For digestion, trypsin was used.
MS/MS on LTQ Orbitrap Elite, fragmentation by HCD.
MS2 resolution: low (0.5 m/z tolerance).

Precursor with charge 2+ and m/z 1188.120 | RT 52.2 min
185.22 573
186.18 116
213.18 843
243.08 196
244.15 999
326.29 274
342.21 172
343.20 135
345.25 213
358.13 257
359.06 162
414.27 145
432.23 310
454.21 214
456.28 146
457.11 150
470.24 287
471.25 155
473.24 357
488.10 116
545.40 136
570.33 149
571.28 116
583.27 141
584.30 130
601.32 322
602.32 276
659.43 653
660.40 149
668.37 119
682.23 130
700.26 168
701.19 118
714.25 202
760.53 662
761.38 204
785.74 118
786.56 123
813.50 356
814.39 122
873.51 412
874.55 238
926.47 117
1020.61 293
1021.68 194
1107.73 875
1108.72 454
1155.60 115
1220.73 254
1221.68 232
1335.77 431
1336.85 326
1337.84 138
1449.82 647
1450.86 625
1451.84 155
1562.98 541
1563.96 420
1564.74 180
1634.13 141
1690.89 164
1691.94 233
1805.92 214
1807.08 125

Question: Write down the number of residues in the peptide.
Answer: Number of residues: 23.

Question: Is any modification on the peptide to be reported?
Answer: No reportable modification.

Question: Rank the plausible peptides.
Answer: IVLEDDGALNDLSFLTGGISTPK
Chance of being right: 0.99

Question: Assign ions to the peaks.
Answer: 244.15: y2, 345.25: y3, 432.23: y4, 545.40: y5, 659.43: y7, 760.53: y8, 873.51: y9, 1020.61: y10, 1107.73: y11, 1220.73: y12, 1335.77: y13, 1449.82: y14, 1562.98: y15, 1690.89: y17, 1805.92: y18, 213.18: b2, 326.29: b3, 570.33: b5, 813.50: b8, 926.47: b9, 1155.60: b11, 414.27: y4-H2O, 185.22: a2, 668.37: y13^2+ or b6-NH3, 660.40: y7 13C, 761.38: y8 13C, 814.39: b8 13C, 874.55: y9 13C, 1021.68: y10 13C, 1108.72: y11 13C, 1221.68: y12 13C, 1336.85: y13 13C, 1450.86: y14 13C, 1563.96: y15 13C, 1807.08: y18 13C

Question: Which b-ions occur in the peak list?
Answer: b2, b3, b5, b8, b9 and b11.

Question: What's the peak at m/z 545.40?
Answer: Assignment for m/z 545.40: y5, i.e. the last 5 residues (ISTPK), charge 1+.

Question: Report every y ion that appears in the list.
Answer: y2, y3, y4, y5, y7, y8, y9, y10, y11, y12, y13, y14, y15, y17 and y18.